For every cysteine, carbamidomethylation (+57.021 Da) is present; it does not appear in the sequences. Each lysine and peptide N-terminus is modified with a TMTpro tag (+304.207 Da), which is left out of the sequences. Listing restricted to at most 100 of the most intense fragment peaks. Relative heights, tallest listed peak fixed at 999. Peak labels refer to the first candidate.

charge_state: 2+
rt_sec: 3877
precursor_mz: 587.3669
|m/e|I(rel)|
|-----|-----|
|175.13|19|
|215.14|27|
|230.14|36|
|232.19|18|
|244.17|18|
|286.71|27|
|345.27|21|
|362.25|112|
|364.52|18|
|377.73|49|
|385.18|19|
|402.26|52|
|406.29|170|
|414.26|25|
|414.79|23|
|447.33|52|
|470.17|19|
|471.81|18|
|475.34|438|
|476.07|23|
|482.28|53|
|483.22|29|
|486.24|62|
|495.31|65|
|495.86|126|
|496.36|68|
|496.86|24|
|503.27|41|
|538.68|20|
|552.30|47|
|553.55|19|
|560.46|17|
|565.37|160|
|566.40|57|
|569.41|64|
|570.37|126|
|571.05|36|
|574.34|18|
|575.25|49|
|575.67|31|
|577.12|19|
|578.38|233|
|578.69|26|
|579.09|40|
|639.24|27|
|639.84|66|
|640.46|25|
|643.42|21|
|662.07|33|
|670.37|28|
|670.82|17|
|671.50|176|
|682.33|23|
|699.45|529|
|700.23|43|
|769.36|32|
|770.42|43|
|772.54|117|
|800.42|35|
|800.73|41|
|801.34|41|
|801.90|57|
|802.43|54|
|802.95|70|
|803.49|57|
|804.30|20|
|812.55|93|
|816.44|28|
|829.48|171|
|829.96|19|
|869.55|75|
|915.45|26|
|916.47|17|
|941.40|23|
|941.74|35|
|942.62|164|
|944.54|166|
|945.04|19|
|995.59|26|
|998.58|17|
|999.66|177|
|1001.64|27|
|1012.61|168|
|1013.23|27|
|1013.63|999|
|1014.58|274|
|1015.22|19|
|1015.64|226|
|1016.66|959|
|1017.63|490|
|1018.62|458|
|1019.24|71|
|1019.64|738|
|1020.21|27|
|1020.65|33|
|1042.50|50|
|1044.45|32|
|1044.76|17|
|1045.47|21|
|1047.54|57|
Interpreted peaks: 699.45 [y(7)], 475.34 [b(2)], 578.38 [prec-H2O²⁺], 999.66 [b(8)], 671.50 [b(4)], 829.48 [b(6)], 942.62 [b(7)], 772.54 [b(5)], 362.25 [b(1)], 812.55 [y(8)], 447.33 [a(2)], 402.26 [y(4)], 503.27 [y(5)], 215.14 [y(2)-NH3], 345.27 [y(3)], 175.13 [y(1)], 232.19 [y(2)]
Interpretation: GLPVTGIGR (confident, 99%)
PTMs: only the fixed ones | Chemical formula: C46[13C]7H93N13[15N]2O14 | Monoisotopic mass: 1172.7202 Da | Precursor mass error: -0.8 ppm | Share of listed intensity explained: 25% | Cleavages seen: 7 of 8 | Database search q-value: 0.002 | Neutral mass: 1172.719 Da | Peptide ends: one end was not made by the enzyme | Order taken from the database: P3-V4

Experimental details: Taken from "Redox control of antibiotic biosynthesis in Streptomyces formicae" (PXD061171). The sample was taken from Streptomyces formicae. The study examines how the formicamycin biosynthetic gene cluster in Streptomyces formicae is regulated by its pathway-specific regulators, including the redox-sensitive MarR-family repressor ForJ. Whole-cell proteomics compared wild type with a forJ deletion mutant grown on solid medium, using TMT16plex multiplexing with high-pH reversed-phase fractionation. Recorded for this sample: material: whole-cell biomass; medium: SFM agar; time: 5 days growth. Proteolytic enzyme: trypsin. Recorded with CID fragmentation (instrument: Orbitrap Eclipse). Fragment m/z values are accurate only to about 0.5.